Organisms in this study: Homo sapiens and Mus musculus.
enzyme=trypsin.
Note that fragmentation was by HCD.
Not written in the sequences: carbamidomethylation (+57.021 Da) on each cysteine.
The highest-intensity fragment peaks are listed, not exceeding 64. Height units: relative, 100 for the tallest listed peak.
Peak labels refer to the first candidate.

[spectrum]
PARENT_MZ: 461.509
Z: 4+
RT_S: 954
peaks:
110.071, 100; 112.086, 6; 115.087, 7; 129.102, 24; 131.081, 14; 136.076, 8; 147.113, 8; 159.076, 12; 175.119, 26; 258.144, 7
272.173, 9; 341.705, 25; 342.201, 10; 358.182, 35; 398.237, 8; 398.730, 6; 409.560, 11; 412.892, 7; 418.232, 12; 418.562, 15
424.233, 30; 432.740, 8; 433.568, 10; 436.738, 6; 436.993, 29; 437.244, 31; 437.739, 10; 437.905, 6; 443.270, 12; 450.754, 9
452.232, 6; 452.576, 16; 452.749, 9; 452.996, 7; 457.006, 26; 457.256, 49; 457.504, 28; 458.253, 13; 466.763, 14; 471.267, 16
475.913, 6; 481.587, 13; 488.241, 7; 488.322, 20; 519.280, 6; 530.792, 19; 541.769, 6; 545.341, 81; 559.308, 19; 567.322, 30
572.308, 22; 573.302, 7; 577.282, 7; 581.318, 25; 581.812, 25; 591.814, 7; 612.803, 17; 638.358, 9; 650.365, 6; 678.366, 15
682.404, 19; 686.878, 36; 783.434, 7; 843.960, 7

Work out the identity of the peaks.
175.119 is y1, 488.322 is y4, 545.341 is y5, 682.404 is y6, 341.705 is y6^2+, 783.434 is y7, 638.358 is y11^2+, 686.878 is y12^2+, 458.253 is y12^3+, 843.960 is y16^2+, 358.182 is b4, 471.267 is b5, 398.237 is b8^2+, 466.763 is b9^2+, 530.792 is b10^2+, 581.318 is b11^2+, 433.568 is b12^3+, 678.366 is b13^2+, 452.576 is b13^3+, 481.587 is b14^3+, 519.280 is b15^3+, 572.308 is b11-H2O^2+, 457.006 is prec-H2O^4+, 457.256 is prec-NH3^4+, 258.144 is internal-GSL, 110.071 is imm(H), 112.086 is imm(R-NH3), 457.504 is prec-NH3^4+ isotope

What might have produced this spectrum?
RGGSLPARHQTHGSLLR, 99%

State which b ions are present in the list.
b4, b5, b8, b9, b10, b11, b12, b13, b14 and b15.

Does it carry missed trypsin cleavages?
2, after R1 and R8.